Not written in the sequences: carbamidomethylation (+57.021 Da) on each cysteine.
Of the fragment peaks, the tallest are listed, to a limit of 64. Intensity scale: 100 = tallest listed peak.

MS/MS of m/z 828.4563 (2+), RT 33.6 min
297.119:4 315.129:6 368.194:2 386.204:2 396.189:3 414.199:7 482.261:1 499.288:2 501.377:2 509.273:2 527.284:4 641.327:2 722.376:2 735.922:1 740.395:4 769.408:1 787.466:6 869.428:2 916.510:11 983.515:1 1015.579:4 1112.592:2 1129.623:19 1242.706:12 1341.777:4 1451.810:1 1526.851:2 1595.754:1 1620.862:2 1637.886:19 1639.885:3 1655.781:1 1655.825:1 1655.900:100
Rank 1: EGQVINVEGNDKILK (confident)
Modified residues: none | Calculated mass: 1654.8890 Da | Mass error: +5.5 ppm | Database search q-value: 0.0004 | Peptide ends: one end was not made by the enzyme
Fragment ions: 501.377 [y4], 787.466 [y7], 916.510 [y8], 1015.579 [y9], 1129.623 [y10], 1242.706 [y11], 1341.777 [y12], 1526.851 [y14], 315.129 [b3], 414.199 [b4], 527.284 [b5], 641.327 [b6], 740.395 [b7], 869.428 [b8], 499.288 [y9-H2O++], 1112.592 [y10-NH3], 1451.810 [y13-H2O], 297.119 [b3-H2O], 396.189 [b4-H2O], 509.273 [b5-H2O], 722.376 [b7-H2O], 386.204 [a4], 1655.900 [precursor]

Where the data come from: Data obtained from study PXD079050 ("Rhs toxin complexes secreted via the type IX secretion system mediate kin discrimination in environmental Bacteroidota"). The analysed material came from Chryseobacterium nematophagum. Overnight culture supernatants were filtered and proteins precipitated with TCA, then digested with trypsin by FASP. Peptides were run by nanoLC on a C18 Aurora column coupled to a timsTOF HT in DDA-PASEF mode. Sample conditions: material: culture supernatant (secreted proteins); genotype: wild type; time: overnight culture; extract: TCA precipitation. Protein digestion was performed with trypsin. The spectra were recorded on timsTOF HT.